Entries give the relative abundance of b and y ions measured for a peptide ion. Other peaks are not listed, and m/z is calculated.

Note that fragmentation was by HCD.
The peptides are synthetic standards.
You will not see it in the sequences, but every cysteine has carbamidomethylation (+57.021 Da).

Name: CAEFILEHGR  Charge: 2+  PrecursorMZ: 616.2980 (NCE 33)
175.1190/27% y1, 232.0750/63% b2, 232.1404/15% y2, 306.1666/2% y5 2+, 361.1176/89% b3, 362.7086/3% y6 2+,
369.1993/39% y3, 436.2429/3% y7 2+, 498.2419/38% y4, 500.7642/6% y8 2+, 508.1860/20% b4, 536.2827/3% y9 2+,
611.3260/100% y5, 621.2701/4% b5, 724.4100/66% y6, 871.4785/84% y7, 1000.5211/84% y8, 1071.5582/18% y9

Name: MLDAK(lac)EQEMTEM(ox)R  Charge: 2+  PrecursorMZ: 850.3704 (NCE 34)
175.1190/90% y1, 245.1318/54% b2, 322.1544/26% y2, 360.1588/100% b3, 431.1959/30% b4, 451.1969/24% y3,
552.2446/38% y4, 683.2851/43% y5, 812.3277/23% y6, 940.3863/60% y7, 1069.4288/95% y8, 1269.5449/42% y9,
1340.5820/26% y10, 1455.6090/26% y11

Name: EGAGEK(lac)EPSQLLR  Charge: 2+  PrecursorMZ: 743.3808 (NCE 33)
175.1190/10% y1, 187.0713/17% b2, 258.1085/8% b3, 288.2030/7% y2, 315.1299/3% b4, 357.2189/1% y6 2+,
401.2871/6% y3, 444.1725/3% b5, 521.7982/2% y8 2+, 529.3456/4% y4, 616.3777/4% y5, 644.2886/2% b6,
650.3488/1% y11 2+, 713.4304/100% y6, 773.3312/2% b7, 842.4730/40% y7, 1042.5891/34% y8, 1171.6317/7% y9,
1228.6532/14% y10, 1299.6903/1% y11

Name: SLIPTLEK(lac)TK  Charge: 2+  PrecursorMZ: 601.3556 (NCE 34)
147.1128/14% y1, 201.1234/60% b2, 248.1605/4% y2, 314.2074/7% b3, 444.7555/38% y7 2+, 448.2766/12% y3,
577.3192/17% y4, 690.4033/20% y5, 754.4345/5% b7, 791.4509/24% y6, 888.5037/100% y7

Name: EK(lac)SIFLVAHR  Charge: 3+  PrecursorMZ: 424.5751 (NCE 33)
156.5926/6% y2 2+, 175.1190/81% y1, 192.1111/5% y3 2+, 209.1026/21% b3 2+, 241.6453/9% y4 2+, 312.1779/24% y2,
330.1660/12% b2, 371.7216/7% y6 2+, 383.2150/93% y3, 417.1980/16% b3, 482.2834/100% y4, 530.2820/6% b4,
595.3674/43% y5, 677.3505/5% b5, 742.4359/27% y6

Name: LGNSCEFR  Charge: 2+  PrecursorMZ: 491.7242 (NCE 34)
171.1128/14% b2, 175.1190/22% y1, 285.1557/4% b3, 306.1339/1% y4 2+, 322.1874/23% y2, 349.6500/1% y5 2+,
372.1878/1% b4, 406.6714/1% y6 2+, 451.2299/13% y3, 611.2606/23% y4, 698.2927/38% y5, 812.3356/36% y6,
869.3571/100% y7

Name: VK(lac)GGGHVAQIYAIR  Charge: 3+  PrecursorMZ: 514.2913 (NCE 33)
175.1190/23% y1, 261.6554/1% y4 2+, 288.2030/6% y2, 300.1918/13% b2, 304.6612/31% b6 2+, 354.1954/6% b7 2+,
357.2133/2% b3, 359.2401/12% y3, 389.7140/6% b8 2+, 453.7432/5% b9 2+, 471.2562/5% b5, 522.3035/33% y4,
535.8089/9% y9 2+, 564.3196/2% y10 2+, 592.8304/3% y11 2+, 608.3151/29% b6, 621.3411/36% y12 2+, 635.3875/27% y5,
707.3835/2% b7, 721.3992/36% y13 2+, 763.4461/39% y6, 778.4206/2% b8, 834.4832/100% y7, 906.4792/2% b9,
933.5516/36% y8, 1019.5632/1% b10, 1070.6106/2% y9, 1127.6320/1% y10, 1184.6534/1% y11, 1241.6749/3% y12

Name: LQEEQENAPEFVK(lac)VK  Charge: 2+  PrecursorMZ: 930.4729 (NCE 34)
147.1128/15% y1, 242.1499/55% b2, 246.1812/11% y2, 371.1925/18% b3, 446.2973/54% y3, 500.2351/9% b4,
545.3657/18% y4, 628.2937/4% b5, 692.4341/17% y5, 757.3363/3% b6, 821.4767/4% y6, 871.3792/3% b7,
918.5295/100% y7, 942.4163/9% b8, 989.5666/27% y8, 1103.6095/24% y9, 1232.6521/24% y10, 1360.7107/10% y11,
1489.7533/12% y12, 1618.7959/14% y13